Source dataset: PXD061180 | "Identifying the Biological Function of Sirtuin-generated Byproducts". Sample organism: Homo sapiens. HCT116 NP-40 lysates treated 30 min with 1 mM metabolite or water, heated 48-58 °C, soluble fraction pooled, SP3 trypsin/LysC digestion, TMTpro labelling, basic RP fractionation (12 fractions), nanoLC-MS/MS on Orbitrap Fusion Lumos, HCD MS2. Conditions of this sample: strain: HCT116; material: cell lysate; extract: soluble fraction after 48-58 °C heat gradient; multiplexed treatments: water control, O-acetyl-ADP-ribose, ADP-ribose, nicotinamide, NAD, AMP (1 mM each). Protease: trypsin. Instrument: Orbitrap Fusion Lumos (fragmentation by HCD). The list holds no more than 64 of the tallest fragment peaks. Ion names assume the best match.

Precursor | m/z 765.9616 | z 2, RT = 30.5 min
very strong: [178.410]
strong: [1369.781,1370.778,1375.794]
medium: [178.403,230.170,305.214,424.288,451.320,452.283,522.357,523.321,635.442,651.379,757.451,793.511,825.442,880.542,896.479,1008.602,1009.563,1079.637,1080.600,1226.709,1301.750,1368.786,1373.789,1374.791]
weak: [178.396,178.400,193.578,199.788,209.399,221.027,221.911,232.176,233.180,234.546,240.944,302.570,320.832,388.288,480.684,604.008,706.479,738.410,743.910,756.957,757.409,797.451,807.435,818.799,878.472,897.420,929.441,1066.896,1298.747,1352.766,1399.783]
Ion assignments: 451.320: y1 +K[+304.2071], 522.357: y2 +A, 635.442: y3 +L, 706.479: y4 +A, 793.511: y5 +S, 880.542: y6 +S, 1008.602: y7 +Q, 1079.637: y8 +A, 452.283: b1 +[+304.2071]-F, 523.321: b2 +A, 651.379: b3 +Q, 738.410: b4 +S, 825.442: b5 +S, 896.479: b6 +A, 1009.563: b7 +L, 1080.600: b8 +A, 807.435: b5-H2O, 878.472: b6-H2O, 424.288: a1, 797.451: a5, 756.957: prec-H2O++, 757.451: prec-NH3++, 305.214: cleaved tag
Peptide call: [+304.2071]-FAQSSALAK[+304.2071]
Match confidence: 99%
Close rivals: none
PTMs: a TMTpro tag on the N-terminus and a TMTpro tag on K9 | Chemical formula: C57[13C]14H117N13[15N]4O19 | Precursor mass error: +1.5 ppm | Bond coverage: 8 of 8 | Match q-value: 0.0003